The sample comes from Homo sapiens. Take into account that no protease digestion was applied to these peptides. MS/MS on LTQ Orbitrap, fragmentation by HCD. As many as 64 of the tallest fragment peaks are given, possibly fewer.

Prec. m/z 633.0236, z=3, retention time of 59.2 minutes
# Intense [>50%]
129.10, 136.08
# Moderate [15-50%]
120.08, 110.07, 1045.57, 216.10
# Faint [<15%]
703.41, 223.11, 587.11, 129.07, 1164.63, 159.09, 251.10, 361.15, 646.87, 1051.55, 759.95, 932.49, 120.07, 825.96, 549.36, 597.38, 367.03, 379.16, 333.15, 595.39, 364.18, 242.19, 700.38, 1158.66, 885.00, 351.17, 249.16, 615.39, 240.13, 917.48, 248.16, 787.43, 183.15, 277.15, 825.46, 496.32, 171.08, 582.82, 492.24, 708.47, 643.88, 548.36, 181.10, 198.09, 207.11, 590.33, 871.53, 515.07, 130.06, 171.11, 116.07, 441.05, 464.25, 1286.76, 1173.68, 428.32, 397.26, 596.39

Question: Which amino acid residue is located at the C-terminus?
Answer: The residue is threonine (T).

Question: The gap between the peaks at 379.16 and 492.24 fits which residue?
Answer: The residue mass of leucine or isoleucine (L/I) is 113.08, which matches the gap of 113.08.

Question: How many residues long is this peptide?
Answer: 17 amino acid residues.

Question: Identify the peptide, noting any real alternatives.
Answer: GASYILKLANRLYGEKT
Est. probability: 0.99

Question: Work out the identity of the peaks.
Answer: 116.07 y2-NH3++ | 120.07 y1 | 129.07 b2 | 136.08 immonium Y | 198.09 b3-H2O | 216.10 b3 | 248.16 y2 | 351.17 a4 | 361.15 b4-H2O | 364.18 internal-SYI | 379.16 b4 | 464.25 a5 | 492.24 b5 | 582.82 y10++ | 590.33 y15+++ | 646.87 y11++ | 703.41 y12++ | 759.95 y13++ | 885.00 y15++ | 1051.55 y9 | 1164.63 y10